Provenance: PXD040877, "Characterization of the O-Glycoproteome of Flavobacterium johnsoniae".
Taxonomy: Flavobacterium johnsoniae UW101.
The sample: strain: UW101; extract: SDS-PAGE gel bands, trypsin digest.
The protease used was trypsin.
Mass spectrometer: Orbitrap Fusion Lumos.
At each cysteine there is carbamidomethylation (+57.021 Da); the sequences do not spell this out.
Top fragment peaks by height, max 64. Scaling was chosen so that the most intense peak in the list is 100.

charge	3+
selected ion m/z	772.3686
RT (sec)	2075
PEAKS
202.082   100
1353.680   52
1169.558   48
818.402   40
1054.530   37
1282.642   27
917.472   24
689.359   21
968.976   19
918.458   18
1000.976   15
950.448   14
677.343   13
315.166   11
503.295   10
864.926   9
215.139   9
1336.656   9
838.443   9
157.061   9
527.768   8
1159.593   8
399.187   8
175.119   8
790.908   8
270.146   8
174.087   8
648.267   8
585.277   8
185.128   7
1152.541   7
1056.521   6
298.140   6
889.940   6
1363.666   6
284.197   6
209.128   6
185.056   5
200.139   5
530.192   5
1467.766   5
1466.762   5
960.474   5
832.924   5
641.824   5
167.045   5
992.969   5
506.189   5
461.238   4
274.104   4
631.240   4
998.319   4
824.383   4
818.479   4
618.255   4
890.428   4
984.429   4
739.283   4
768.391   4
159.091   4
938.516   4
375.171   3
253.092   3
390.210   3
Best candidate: SNITGDM(ox)NIAIDHVEGELTNR
Match confidence: firm, 99%
PTMs: oxidation on M7; Calculated monoisotopic mass: 2314.0859 Da; Cleavages seen: 15 of 20; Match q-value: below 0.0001; From protein: T9SS type A sorting domain-containing protein (Fjoh_3108, A5FF99); Order not fixed by the main ion series: S1-N2, G5-M7, G16-E17, T19-N20
Peak assignments:
202.082,b2
1353.680,y12
1169.558,y10
818.402,y7
1054.530,y9
1282.642,y11
917.472,y8
689.359,y6
968.976,y18-CH4SO++
1000.976,y18++
950.448,y17++
677.343,y12++
315.166,b3
503.295,y4
215.139,internal-IT
1336.656,y12-NH3
527.768,y9++
399.187,b4-NH3
175.119,y1
790.908,y14++
174.087,a2
585.277,y10++
185.128,internal-IA
1152.541,y10-NH3
298.140,b3-NH3
185.056,b2-NH3
1467.766,y13 isotope
1466.762,y13
641.824,y11++
274.104,internal-TGD
375.171,internal-M(ox)NI
253.092,internal-DH
390.210,y3